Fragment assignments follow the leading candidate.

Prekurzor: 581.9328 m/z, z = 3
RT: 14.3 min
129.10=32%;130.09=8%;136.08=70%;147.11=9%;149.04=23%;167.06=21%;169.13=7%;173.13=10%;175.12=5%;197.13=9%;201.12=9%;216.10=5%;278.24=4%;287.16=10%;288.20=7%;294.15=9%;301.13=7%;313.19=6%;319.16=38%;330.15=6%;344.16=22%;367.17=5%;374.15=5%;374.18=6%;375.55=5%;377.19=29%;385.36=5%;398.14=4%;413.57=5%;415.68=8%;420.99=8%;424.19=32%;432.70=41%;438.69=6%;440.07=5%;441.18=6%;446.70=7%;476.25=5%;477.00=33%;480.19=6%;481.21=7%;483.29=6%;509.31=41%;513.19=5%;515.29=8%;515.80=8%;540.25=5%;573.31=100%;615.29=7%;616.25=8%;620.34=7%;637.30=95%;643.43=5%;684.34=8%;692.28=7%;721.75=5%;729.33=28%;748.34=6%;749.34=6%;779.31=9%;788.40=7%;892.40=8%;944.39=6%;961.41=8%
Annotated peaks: 129.10 is y1-H2O, 130.09 is y1-NH3, 136.08 is imm. Y, 147.11 is y1, 173.13 is a2, 201.12 is b2, 287.16 is y5-CH4SO++, 294.15 is y2, 319.16 is y5++, 344.16 is internal PVM(+15.99), 377.19 is y3-CH4SO, 441.18 is y3, 446.70 is b7++, 476.25 is y4-CH4SO, 481.21 is b8-H2O++, 540.25 is y4, 573.31 is y5-CH4SO, 615.29 is b5, 637.30 is y5, 729.33 is b6, 748.34 is y6-NH3, 788.40 is y7-CH4SO, 892.40 is b7, 961.41 is b8-H2O
Hits:
1) ISYHNNYSQPVM(+15.99)M(+15.99)K (confidence 99%)
Mods: oxidation on M12 and oxidation on M13 | Chemical formula: C75H114N20O24S2 | Theoretical neutral mass: 1742.7756 Da | Share of listed intensity explained: 57% | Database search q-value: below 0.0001 | Protein match: Exported protein (VSAL_I2545, B6EKP9) | Taxon: Aliivibrio salmonicida

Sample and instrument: The sample was sourced from Aliivibrio salmonicida LFI1238. Recorded for this sample: strain: LFI1238; medium: minimal medium with 1% beta-chitin as sole carbon source; time: mid-exponential phase. enzyme=trypsin. Spectra from Q Exactive, fragmentation method HCD.